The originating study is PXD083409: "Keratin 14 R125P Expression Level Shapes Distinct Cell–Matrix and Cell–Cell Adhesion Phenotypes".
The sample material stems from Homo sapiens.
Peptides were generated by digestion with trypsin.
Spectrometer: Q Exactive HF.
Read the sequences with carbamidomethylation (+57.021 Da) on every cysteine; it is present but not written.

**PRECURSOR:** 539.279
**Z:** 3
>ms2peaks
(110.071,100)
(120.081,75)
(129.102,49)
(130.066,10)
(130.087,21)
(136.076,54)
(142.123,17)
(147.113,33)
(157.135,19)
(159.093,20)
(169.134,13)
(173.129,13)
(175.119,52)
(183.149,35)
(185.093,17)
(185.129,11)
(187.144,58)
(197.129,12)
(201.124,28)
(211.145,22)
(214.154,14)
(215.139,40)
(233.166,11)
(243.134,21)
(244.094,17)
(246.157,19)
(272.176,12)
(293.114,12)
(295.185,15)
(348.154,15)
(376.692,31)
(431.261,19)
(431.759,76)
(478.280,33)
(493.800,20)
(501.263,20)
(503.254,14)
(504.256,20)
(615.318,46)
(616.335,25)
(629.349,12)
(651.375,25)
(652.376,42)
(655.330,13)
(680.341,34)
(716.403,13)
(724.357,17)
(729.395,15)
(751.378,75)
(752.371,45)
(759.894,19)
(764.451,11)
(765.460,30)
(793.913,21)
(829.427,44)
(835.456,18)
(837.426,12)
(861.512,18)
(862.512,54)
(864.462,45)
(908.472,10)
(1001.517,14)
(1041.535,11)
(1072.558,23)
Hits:
#1 PPSYVAHLASDFGVR	confident
Chemical formula: C74H110N20O21
Theoretical neutral mass: 1614.8154 Da
Bond coverage: 8 of 14
Precursor neutral mass: 1614.815 Da
Peptide ends: one end was not made by the enzyme
Order not fixed by the main ion series: P2-V5, S10-D11, F12-V14
Labelled peaks:
m/z 110.071: immonium H
m/z 120.081: immonium F
m/z 136.076: immonium Y
m/z 175.119: y1
m/z 376.692: b7++
m/z 478.280: y4
m/z 501.263: y9++
m/z 615.318: b6
m/z 680.341: y6
m/z 751.378: y7
m/z 752.371: b7
m/z 759.894: y14++
m/z 864.462: y8
m/z 1001.517: y9
m/z 1072.558: y10